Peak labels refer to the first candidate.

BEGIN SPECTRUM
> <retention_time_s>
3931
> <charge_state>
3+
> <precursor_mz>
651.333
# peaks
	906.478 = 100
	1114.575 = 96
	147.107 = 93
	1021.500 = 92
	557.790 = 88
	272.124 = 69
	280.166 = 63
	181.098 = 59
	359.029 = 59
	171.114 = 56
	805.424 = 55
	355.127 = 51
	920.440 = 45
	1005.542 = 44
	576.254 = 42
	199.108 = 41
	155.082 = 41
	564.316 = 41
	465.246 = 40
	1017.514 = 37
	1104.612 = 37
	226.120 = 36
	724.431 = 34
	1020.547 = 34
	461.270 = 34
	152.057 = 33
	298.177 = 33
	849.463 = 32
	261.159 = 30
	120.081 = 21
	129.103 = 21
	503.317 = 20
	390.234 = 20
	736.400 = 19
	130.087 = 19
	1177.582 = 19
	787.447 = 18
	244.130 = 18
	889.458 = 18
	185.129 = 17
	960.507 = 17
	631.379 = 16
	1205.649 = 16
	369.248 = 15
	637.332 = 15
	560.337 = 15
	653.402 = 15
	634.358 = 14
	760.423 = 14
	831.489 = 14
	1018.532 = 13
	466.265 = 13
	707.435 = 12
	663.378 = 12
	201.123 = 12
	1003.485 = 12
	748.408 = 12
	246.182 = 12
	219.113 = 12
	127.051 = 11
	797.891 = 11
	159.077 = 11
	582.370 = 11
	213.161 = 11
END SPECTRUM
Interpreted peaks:
246.182,y2 +VK
390.234,y4 +SG
503.317,y5 +L
634.358,y6 +M
748.408,y7 +N
805.424,y8 +G
920.440,y9 +D
1021.500,y10 +T
1177.582,y12 +GV
272.124,b3 +GDV
129.103,y1-H2O
130.087,y1-NH3
1003.485,y10-H2O
244.130,a3
120.081,imm F
Potential peptides:
#1 GDVLFAATGVTDGNMLSGVK: near certain
Formula: C84H138N22O29S; Theoretical neutral mass: 1950.9721 Da; Intensity explained: 22%; Bonds covered: 10 of 19; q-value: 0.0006; Protein: Fructose-1,6-bisphosphatase (glpX, Q57CM3); Residues: 276-295; Taxon: Brucella abortus; Observed mass: 1950.977 Da
Further peaks fit a co-eluting peptide: VQQLLAAIPGAEEAVSQVK [z=3] - y4 461.270, y5 560.337, y6 631.379, b6 653.402, b7 724.431, y7 760.423, y8 889.458, y10 1017.514, y11 1114.575

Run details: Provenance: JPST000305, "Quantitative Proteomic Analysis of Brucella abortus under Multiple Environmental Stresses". The sample derives from Brucella abortus. Recorded for this sample: strain: 104-M; material: cells. Proteolytic enzyme: trypsin. Mass spectrometer used: Q Exactive.